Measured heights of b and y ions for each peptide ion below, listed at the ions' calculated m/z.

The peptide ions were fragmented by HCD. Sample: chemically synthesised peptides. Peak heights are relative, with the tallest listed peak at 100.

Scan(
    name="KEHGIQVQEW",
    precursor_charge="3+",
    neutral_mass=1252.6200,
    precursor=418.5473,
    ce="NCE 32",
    mz_values=np.array([205.097, 258.145, 283.158, 347.188, 395.204, 396.722, 452.225, 460.751, 525.272, 565.309, 693.368, 792.436, 920.495]),
    intensity_values=np.array([100, 10, 17, 76, 18, 45, 33, 9, 4, 51, 86, 43, 8]),
    annotation=["y1", "b2", "b5(2+)", "b6(2+)", "b3", "b7(2+)", "b4", "b8(2+)", "b9(2+)", "b5", "b6", "b7", "b8"]
)

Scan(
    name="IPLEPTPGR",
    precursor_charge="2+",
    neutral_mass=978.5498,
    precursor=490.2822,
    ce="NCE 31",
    mz_values=np.array([175.119, 211.144, 232.140, 264.150, 324.228, 329.193, 385.214, 430.241, 433.740, 453.271, 527.294, 656.336, 769.420]),
    intensity_values=np.array([22, 42, 1, 6, 4, 6, 1, 4, 66, 11, 100, 39, 36]),
    annotation=["y1", "b2", "y2", "y5(2+)", "b3", "y3", "y7(2+)", "y4", "y8(2+)", "b4", "y5", "y6", "y7"]
)

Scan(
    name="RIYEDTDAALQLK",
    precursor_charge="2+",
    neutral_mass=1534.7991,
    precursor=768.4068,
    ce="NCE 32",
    mz_values=np.array([147.113, 260.197, 270.192, 388.255, 389.690, 433.256, 447.204, 482.722, 501.340, 518.241, 562.298, 572.377, 574.783, 638.812, 643.414, 677.325, 695.354, 778.373, 859.488, 893.400, 964.437, 974.515, 1035.474, 1103.558, 1148.558, 1266.621, 1276.617, 1379.705, 1389.701]),
    intensity_values=np.array([32, 41, 2, 13, 1, 2, 9, 27, 12, 24, 6, 6, 8, 2, 15, 28, 5, 3, 9, 50, 33, 1, 100, 3, 69, 2, 59, 2, 18]),
    annotation=["y1", "y2", "b2", "y3", "b6(2+)", "b3", "b7(2+)", "b8(2+)", "y4", "b9(2+)", "b4", "y5", "b10(2+)", "b11(2+)", "y6", "b5", "b12(2+)", "b6", "y8", "b7", "b8", "y9", "b9", "y10", "b10", "y11", "b11", "y12", "b12"]
)

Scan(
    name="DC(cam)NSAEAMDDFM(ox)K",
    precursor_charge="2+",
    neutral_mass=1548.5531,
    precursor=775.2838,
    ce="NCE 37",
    mz_values=np.array([147.113, 276.065, 294.148, 390.108, 441.217, 477.140, 556.244, 671.271, 802.311, 873.348, 1002.391, 1073.428]),
    intensity_values=np.array([17, 100, 43, 17, 26, 13, 13, 28, 18, 27, 9, 10]),
    annotation=["y1", "b2", "y2", "b3", "y3", "b4", "y4", "y5", "y6", "y7", "y8", "y9"]
)

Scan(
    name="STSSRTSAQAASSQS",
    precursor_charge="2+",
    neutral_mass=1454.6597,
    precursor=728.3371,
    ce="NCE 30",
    mz_values=np.array([234.108, 489.236, 524.755, 906.428, 977.465, 1048.502, 1135.534, 1222.566]),
    intensity_values=np.array([27, 67, 33, 43, 67, 100, 51, 29]),
    annotation=["y2", "b10(2+)", "b11(2+)", "b9", "b10", "b11", "b12", "b13"]
)

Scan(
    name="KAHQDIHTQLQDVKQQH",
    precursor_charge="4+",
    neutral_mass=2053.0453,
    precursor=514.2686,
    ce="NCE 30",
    mz_values=np.array([156.077, 200.139, 270.648, 320.182, 377.696, 391.544, 412.194, 415.717, 454.569, 492.264, 498.267, 530.270, 540.289, 562.296, 573.292, 580.284, 586.812, 612.820, 618.978, 633.666, 642.657, 650.841, 681.350, 693.368, 708.355, 754.384, 757.889, 830.427, 859.434]),
    intensity_values=np.array([42, 4, 7, 100, 5, 3, 10, 11, 16, 71, 4, 11, 23, 7, 6, 46, 14, 26, 25, 4, 25, 5, 10, 11, 65, 8, 8, 5, 5]),
    annotation=["y1", "b2", "y4(2+)", "y5(2+)", "y6(2+)", "b10(3+)", "y3", "b7(2+)", "y11(3+)", "y12(3+)", "y8(2+)", "b9(2+)", "y4", "y9(2+)", "y14(3+)", "b5", "b10(2+)", "y10(2+)", "y15(3+)", "b16(3+)", "y16(3+)", "b11(2+)", "y11(2+)", "b6", "b12(2+)", "y6", "b13(2+)", "b7", "y14(2+)"]
)

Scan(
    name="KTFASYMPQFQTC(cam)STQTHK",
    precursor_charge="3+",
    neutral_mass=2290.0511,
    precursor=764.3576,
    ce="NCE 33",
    mz_values=np.array([147.113, 230.150, 284.172, 385.219, 431.198, 448.255, 481.722, 513.278, 527.755, 535.287, 614.326, 665.318, 698.351, 701.358, 731.841, 797.361, 829.391, 861.388, 962.436, 1054.503, 1090.495, 1201.571, 1237.563, 1365.622, 1462.674]),
    intensity_values=np.array([21, 5, 23, 20, 5, 6, 5, 5, 4, 5, 14, 6, 33, 33, 35, 5, 100, 45, 75, 40, 19, 12, 28, 5, 14]),
    annotation=["y1", "b2", "y2", "y3", "y7(2+)", "b4", "y8(2+)", "y4", "b9(2+)", "b5", "y5", "b11(2+)", "b6", "y6", "y12(2+)", "y13(2+)", "b7", "y7", "y8", "b9", "y9", "b10", "y10", "y11", "y12"]
)

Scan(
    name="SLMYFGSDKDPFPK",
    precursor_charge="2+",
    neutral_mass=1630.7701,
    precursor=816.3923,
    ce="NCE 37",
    mz_values=np.array([147.113, 201.123, 244.166, 332.164, 391.234, 467.237, 488.287, 495.227, 569.282, 603.314, 731.409, 846.436, 933.468, 990.489, 1029.471, 1137.557, 1144.498, 1300.621]),
    intensity_values=np.array([12, 47, 100, 22, 8, 3, 49, 3, 2, 3, 7, 2, 3, 13, 1, 10, 7, 4]),
    annotation=["y1", "b2", "y2", "b3", "y3", "y8(2+)", "y4", "b4", "y10(2+)", "y5", "y6", "y7", "y8", "y9", "b9", "y10", "b10", "y11"]
)